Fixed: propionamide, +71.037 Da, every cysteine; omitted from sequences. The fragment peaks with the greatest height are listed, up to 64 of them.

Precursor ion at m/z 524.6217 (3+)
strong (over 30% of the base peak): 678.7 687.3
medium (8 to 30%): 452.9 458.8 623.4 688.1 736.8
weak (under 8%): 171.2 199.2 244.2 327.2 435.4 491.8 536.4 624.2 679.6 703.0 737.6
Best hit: VVQCSDLGLDKVPK (prob. 90%)
Elemental formula: C68H118N18O22S
Precursor mass error: +2.8 ppm
Protein: Decorin (DCN, P07585)
Position in protein: 64-77
Taxon: Homo sapiens
Measured neutral mass: 1570.843 Da
Order taken from the database: S5-D6, L7-V12, P13-K14
Fragment ions: 687.3 is y12^2+, 623.4 is y11^2+, 458.8 is y12^3+, 736.8 is y13^2+, 452.9 is y12-H2O^3+, 435.4 is y8^2+, 171.2 is a2, 491.8 is y13^3+, 199.2 is b2, 536.4 is y10^2+, 327.2 is b3, 244.2 is y2

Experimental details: Derived from Homo sapiens. Sample conditions: clinical group: normal disc. The proteins were cleaved with trypsin. The instrument was LTQ Orbitrap Velos, and the fragmentation method was CID. Fragment tolerance: 0.5 m/z.